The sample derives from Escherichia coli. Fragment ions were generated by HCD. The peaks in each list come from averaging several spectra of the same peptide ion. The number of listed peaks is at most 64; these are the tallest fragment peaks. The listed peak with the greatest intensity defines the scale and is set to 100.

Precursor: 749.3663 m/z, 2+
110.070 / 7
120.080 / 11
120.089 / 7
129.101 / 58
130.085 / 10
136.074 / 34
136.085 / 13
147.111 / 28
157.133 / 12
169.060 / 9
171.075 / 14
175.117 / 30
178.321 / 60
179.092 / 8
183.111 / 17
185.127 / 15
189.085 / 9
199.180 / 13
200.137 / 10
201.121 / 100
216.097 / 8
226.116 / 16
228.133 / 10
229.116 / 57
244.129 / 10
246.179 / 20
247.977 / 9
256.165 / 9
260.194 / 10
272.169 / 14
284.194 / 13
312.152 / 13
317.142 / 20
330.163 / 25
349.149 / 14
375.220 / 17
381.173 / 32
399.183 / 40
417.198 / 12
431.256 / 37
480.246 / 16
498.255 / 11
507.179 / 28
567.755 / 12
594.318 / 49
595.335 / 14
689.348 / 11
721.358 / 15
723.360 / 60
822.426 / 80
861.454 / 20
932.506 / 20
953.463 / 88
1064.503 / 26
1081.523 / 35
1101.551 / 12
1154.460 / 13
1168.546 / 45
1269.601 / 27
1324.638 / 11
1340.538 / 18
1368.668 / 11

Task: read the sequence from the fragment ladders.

Precursor m/z = 749.3663, charge = 2+, neutral mass = 1496.718 Da.

The y ladder begins at 19.018 (water plus a proton) and is read from the C-terminus:
y1 147.111: +128.093 = K
y2 246.179: +99.068 = V
y4 431.256: +185.077 = maybe A + N, or G + Q; order not shown
y5 594.318: +163.062 = Y
y6 723.360: +129.042 = E
y7 822.426: +99.066 = V
y8 953.463: +131.037 = M
y9 1081.523: +128.060 = Q
y10 1168.546: +87.023 = S
y11 1269.601: +101.055 = T
The gap from the last y ion to the whole peptide (MH+) is 228.12, which corresponds to maybe D + L/I, or E + V; order not shown

b series (read from the N-terminus; start 1.007, a proton):
b2 229.116: +228.109 = maybe D + L/I, or E + V, or M + P; order not shown
b3 330.163: +101.047 = T
b4 417.198: +87.035 = S

So far the sequence reads {228.109}TSQMVEY{185.077}VK, with masses in place of the unread parts.

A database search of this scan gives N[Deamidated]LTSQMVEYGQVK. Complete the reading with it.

228.109 = N[Deamidated]L (calculated 228.111)
185.077 = GQ (calculated 185.080)
Calculated mass 1496.718 Da; observed 1496.718 Da.

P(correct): 99%
Ions assigned: 129.101 y1-H2O | 130.085 y1-NH3 | 136.074 imm(Y) | 147.111 y1 | 171.075 int TS-H2O | 189.085 int TS | 200.137 int QV-CO | 201.121 a2 | 216.097 int SQ | 228.133 int QV | 229.116 b2 | 246.179 y2 | 312.152 b3-H2O | 317.142 int TSQ | 330.163 b3 | 349.149 int YGQ | 399.183 b4-H2O | 417.198 b4 | 431.256 y4 | 594.318 y5 | 723.360 y6 | 822.426 y7 | 953.463 y8 | 1064.503 y9-NH3 | 1081.523 y9 | 1168.546 y10 | 1269.601 y11